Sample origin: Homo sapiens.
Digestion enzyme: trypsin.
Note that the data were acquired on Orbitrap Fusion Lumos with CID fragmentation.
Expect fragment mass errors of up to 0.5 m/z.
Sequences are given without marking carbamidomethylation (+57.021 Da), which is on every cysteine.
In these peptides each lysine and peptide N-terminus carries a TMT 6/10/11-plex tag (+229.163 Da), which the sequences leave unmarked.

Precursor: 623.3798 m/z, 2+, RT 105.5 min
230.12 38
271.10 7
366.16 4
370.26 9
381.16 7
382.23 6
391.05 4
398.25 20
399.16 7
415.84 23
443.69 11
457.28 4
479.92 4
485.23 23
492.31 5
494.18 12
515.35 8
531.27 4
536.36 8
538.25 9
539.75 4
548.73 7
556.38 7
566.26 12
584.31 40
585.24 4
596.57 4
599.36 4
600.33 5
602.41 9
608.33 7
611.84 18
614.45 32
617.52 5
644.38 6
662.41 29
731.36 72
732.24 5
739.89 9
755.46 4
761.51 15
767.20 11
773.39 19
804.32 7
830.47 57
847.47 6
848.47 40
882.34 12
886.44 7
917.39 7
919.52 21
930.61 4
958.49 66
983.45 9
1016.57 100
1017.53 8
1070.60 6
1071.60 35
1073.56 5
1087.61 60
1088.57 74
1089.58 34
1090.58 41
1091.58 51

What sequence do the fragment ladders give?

The neutral mass is 1244.745 Da for the 2+ precursor at m/z 623.3798.

y ladder as read from the C-terminus, with water plus a proton (19.018) as the base:
y(n) 515.35: +496.33 = a gap (residues unknown)
y(n) 662.41: +147.06 = F
y(n) 761.51: +99.10 = V
y(n) 848.47: +86.96 = S
y(n) 919.52: +71.05 = A
Delta mass, final y ion to intact peptide (MH+): 326.23 = P with the terminal +229.16

For the b series, read from the N-terminus and start from a proton (1.007):
b2 398.25: +397.24 = possibly A + P, after taking off the terminal +229.16
b3 485.23: +86.98 = S
b4 584.31: +99.08 = V
b5 731.36: +147.05 = F
b6 830.47: +99.11 = V
b7 958.49: +128.02 = Q
b8 1071.60: +113.11 = L/I
What remains between the final b ion and the whole peptide (MH+, less water)? 156.14 = R

Sequence matched: PASVFVQLR (theoretical mass 1244.744 Da). Note that the steps do not separate L from I.

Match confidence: 99%
What each peak is: 731.36: b5, 958.49: b7, 830.47: b6, 584.31: b4, 848.47: y7, 1071.60: b8, 614.45: precursor-H2O 2+, 662.41: y5, 485.23: b3, 415.84: y7-H2O 2+, 919.52: y8, 398.25: b2, 761.51: y6, 566.26: b4-H2O, 370.26: a2, 515.35: y4, 271.10: y2-NH3, 556.38: a4, 644.38: y5-H2O, 732.24: b5 iso1, 585.24: b4 iso1, 930.61: a7, 457.28: a3